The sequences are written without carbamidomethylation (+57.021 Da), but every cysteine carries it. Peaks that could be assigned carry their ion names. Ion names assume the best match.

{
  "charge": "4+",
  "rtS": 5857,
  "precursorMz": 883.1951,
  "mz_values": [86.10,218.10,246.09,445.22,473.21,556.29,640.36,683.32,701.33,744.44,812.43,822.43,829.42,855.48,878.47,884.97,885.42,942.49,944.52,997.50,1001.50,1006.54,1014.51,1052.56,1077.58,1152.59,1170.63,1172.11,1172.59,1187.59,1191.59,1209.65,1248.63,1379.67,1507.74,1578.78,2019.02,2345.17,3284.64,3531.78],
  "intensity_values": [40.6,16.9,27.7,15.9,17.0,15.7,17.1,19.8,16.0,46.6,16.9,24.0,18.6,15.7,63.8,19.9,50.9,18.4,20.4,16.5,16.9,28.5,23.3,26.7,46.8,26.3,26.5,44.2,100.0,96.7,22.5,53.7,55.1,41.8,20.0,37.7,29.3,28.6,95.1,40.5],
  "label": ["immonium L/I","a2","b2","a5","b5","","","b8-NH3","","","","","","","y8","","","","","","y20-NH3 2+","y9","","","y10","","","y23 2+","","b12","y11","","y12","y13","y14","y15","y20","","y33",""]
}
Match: NMGGLGGLMDKLPNIGGVNLAQMGNAQGAAEKQFK
Confidence in the match: 90%
Precursor mass error: -3.6 ppm
Intensity explained: 54%
Bond coverage: 12 of 34
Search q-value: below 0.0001
Species: Pseudomonas fluorescens
Order not shown by the fragments: N1-M2, G3-L5, G6-L12, P13-I15, G16-L20, G28-K35

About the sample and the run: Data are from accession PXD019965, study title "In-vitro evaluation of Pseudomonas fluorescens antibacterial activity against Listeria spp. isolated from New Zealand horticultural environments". This one is from Pseudomonas fluorescens. Sample conditions: material: cells; medium: BHI broth; time: 24 h growth; extract: whole-cell lysate, tryptic digest. Digest: trypsin. Spectra from TripleTOF 6600.